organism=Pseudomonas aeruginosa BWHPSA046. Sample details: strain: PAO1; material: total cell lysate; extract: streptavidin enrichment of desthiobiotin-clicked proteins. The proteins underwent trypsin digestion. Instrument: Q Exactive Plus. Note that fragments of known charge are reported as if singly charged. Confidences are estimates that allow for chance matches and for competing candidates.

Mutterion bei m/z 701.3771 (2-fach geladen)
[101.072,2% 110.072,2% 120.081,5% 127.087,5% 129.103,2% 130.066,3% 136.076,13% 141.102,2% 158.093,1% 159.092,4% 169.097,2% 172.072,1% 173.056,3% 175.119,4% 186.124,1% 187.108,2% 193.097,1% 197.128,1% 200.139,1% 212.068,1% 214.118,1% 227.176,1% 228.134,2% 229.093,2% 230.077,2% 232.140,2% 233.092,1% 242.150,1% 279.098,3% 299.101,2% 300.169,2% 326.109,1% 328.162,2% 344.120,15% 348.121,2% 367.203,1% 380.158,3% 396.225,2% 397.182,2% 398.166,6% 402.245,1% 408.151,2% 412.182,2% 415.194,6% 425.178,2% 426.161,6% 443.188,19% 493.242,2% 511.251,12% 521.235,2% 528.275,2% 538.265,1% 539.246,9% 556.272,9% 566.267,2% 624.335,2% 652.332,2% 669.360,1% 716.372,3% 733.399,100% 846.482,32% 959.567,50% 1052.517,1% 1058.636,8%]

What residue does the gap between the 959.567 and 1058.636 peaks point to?
The spacing comes out at 99.069. That corresponds to valine (V), residue mass 99.068.

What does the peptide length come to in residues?
14 residues in total.

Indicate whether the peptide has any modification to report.
None.

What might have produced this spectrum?
* DGGNVLIPSFAVGR (very strong, 99%)

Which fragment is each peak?
175.12 (y1), 232.14 (y2), 402.25 (y4), 733.40 (y7), 367.20 (y7^2), 846.48 (y8), 959.57 (y9), 1058.64 (y10), 173.06 (b2), 230.08 (b3), 344.12 (b4), 443.19 (b5), 556.27 (b6), 669.36 (b7), 158.09 (y1-17), 716.37 (y7-17), 212.07 (b3-18), 326.11 (b4-18), 425.18 (b5-18), 426.16 (b5-17), 538.27 (b6-18), 539.25 (b6-17), 652.33 (b7-17), 415.19 (a5), 528.28 (a6), 172.07 (int GN), 186.12 (int NV-28), 214.12 (int NV), 227.18 (int LI), 228.13 (int AVG), 229.09 (int GGN), 328.16 (int GGNV), 120.08 (imm. F)

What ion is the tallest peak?
Ion: y7. m/z: 733.399. Corresponds to the last 7 residues (PSFAVGR), charge 1+.